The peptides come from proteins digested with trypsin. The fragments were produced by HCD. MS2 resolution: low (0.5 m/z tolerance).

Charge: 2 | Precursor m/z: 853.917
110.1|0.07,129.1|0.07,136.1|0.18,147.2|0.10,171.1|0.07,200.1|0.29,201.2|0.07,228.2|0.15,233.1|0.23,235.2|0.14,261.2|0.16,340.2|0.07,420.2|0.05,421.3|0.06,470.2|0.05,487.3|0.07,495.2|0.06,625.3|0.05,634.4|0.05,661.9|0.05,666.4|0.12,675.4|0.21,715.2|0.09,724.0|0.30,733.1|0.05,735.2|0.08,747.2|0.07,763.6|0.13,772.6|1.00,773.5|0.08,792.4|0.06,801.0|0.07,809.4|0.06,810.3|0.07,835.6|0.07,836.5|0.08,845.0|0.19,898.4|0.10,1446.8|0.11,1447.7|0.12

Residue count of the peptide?
14 residues long.

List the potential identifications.
YPPHSVQYTFPNTR, probability 0.99

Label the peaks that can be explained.
487.3 y4, 634.4 y5, 735.2 y6, 898.4 y7, 675.4 y11^2, 1446.8 y12, 724.0 y12^2, 772.6 y13^2, 261.2 b2, 495.2 b4, 809.4 b7, 470.2 y4-NH3, 666.4 y11-H2O^2, 763.6 y13-H2O^2, 340.2 b3-H2O, 792.4 b7-NH3, 233.1 a2, 845.0 parent-H2O^2, 110.1 imm. H, 1447.7 y12 iso1

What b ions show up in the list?
b2, b4 and b7.

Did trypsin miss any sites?
No missed cleavages.

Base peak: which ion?
At m/z 772.6: y13^2, corresponding to the last 13 residues (PPHSVQYTFPNTR), charge 2+.

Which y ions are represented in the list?
y4, y5, y6, y7, y11, y12 and y13.